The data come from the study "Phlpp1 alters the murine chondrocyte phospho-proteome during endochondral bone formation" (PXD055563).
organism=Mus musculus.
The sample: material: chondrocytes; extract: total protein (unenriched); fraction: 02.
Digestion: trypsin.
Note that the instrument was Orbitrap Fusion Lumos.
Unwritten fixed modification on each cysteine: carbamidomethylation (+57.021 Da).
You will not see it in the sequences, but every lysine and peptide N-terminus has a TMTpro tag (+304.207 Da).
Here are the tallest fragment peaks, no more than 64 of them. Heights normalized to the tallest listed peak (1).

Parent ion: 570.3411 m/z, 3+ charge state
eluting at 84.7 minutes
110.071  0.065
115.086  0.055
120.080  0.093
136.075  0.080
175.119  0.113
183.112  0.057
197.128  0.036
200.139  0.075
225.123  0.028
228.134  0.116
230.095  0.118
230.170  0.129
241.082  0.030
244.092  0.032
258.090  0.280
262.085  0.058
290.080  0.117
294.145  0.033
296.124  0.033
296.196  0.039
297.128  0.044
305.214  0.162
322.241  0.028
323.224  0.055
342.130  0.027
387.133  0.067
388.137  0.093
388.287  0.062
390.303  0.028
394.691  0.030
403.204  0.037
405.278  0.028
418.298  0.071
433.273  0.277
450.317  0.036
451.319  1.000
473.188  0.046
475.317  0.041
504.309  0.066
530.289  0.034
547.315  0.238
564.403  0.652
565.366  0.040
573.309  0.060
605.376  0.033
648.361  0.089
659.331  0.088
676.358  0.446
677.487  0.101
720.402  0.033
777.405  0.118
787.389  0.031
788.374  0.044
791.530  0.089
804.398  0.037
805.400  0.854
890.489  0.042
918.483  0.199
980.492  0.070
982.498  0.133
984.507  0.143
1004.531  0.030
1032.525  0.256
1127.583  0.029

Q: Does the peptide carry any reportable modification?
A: No, none to report.

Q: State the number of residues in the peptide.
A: Length: 9 residues.

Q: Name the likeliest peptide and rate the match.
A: QNEELNLLK
Est. probability: 99%
Also possible: none

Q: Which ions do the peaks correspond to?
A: 451.319 = y1; 805.400 = b4; 564.403 = y2; 676.358 = b3; 433.273 = b1; 1032.525 = b6; 547.315 = b2; 918.483 = b5; 305.214 = cleaved tag; 777.405 = a4; 228.134 = internal LN; 677.487 = y3; 791.530 = y4; 648.361 = a3; 659.331 = b3-NH3; 200.139 = internal LN-CO; 788.374 = b4-NH3; 890.489 = a5; 530.289 = b2-NH3; 244.092 = internal NE; 787.389 = b4-H2O; 1004.531 = a6; 405.278 = a1

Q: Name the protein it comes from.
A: Kinectin (Ktn1, Q61595), residues 1227 to 1235.

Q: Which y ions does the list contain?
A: y1, y2, y3 and y4.

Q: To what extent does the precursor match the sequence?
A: Calculated m/z 570.3412 implies an error of -0.1 ppm.